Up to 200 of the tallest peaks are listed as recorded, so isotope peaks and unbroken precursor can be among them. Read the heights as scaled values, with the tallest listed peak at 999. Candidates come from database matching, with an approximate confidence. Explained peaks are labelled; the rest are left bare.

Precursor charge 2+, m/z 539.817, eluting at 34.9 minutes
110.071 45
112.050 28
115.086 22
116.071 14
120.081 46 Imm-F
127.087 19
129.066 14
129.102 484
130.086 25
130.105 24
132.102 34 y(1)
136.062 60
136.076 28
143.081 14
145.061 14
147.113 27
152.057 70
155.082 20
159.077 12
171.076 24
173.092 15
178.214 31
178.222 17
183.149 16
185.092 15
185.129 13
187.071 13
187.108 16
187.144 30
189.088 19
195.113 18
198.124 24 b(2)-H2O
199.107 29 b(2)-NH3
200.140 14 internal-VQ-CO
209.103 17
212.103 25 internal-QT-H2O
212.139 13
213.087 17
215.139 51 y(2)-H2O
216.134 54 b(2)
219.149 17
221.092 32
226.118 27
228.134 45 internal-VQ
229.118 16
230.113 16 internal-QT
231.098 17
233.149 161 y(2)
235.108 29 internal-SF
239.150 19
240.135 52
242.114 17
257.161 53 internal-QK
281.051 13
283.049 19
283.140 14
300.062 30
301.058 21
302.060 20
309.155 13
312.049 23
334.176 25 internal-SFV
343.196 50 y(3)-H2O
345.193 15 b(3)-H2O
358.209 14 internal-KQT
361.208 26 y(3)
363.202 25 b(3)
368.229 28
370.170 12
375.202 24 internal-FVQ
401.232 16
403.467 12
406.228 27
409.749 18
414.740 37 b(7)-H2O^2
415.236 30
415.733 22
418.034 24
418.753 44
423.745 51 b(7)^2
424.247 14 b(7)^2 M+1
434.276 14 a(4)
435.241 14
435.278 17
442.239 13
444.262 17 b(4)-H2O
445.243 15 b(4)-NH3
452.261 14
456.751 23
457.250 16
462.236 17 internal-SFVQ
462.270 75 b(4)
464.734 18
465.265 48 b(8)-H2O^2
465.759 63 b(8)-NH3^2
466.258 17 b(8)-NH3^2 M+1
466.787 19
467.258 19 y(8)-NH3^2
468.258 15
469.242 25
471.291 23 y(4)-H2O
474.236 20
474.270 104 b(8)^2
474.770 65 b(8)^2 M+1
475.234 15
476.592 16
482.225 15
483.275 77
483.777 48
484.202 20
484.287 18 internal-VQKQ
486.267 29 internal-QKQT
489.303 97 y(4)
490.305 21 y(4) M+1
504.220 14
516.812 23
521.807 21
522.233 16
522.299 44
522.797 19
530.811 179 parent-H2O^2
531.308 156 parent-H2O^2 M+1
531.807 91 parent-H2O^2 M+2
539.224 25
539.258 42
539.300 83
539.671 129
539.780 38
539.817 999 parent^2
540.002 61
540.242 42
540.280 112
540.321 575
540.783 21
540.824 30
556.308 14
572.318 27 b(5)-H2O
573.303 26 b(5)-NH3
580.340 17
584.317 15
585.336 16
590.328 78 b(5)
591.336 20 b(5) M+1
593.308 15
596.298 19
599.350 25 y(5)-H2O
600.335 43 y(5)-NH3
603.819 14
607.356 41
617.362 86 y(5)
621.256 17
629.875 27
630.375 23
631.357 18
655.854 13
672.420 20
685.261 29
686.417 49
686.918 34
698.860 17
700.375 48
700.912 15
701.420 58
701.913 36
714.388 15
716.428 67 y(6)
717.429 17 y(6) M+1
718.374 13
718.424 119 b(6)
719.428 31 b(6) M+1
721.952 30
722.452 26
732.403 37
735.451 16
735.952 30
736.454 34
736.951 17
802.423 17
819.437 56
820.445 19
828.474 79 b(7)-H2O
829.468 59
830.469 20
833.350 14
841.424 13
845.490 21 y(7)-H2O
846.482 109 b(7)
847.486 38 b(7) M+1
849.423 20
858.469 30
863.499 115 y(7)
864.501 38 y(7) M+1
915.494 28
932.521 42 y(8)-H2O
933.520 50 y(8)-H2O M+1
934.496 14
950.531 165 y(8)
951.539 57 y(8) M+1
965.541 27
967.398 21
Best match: KSFVQKQTL - 0.99
Molecular formula: C49H83N13O14
Bond coverage: 8 of 8
Organism: Homo sapiens
Order not shown by the fragments: none

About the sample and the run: Sampled organism(s): Homo sapiens. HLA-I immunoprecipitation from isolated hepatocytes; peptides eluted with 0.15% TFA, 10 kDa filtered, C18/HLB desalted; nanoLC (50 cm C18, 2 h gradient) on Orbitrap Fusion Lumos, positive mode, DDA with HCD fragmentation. The sample: extract: HLA-I bound peptides (immunoprecipitation). These peptides were analyzed without prior protease digestion. The peptide ions were fragmented by HCD; the mass spectrometer was Orbitrap Fusion Lumos.